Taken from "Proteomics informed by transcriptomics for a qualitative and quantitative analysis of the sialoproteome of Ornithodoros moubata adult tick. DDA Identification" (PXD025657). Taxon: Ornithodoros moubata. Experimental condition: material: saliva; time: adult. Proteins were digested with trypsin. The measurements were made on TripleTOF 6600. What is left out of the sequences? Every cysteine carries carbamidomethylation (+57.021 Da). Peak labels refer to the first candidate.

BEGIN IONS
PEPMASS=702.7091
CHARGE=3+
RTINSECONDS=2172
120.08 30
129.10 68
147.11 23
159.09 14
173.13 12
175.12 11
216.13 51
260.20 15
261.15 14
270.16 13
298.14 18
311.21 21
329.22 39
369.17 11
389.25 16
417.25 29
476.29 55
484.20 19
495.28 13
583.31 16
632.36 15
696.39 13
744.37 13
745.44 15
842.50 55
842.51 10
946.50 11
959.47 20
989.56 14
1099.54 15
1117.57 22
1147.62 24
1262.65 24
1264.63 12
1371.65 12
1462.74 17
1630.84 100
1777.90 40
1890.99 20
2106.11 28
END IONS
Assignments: immonium F = 120.08, y1-H2O+ = 129.10, y1+ = 147.11, b2+ = 216.13, y2+ = 260.20, int PAE = 298.14, b3-H2O+ = 311.21, b3+ = 329.22, y3+ = 389.25, b4+ = 476.29, int PAEAD = 484.20, y8++ = 495.28, int PIKDE = 583.31, y5+ = 632.36, int PIKDEL = 696.39, y6+ = 745.44, y7+ = 842.50, b9+ = 959.47, y8+ = 989.56, b11-H2O+ = 1099.54, b11+ = 1117.57, y10+ = 1147.62, y11+ = 1262.65, b12+ = 1264.63, y13+ = 1462.74, y15+ = 1630.84, y16+ = 1777.90, y17+ = 1890.99, parent+ = 2106.11
Proposed peptide: SKLFPAEADGTFPIKDELK 0.99
Modified residues: none
Formula: C97H152N22O30
Monoisotopic mass: 2105.1045 Da
Cleavages seen: 13 of 18
Protein's organism: Ornithodoros moubata
Residues the ladder does not order: S1-K2, P5-A6, E7-A8, G10-T11, K15-D16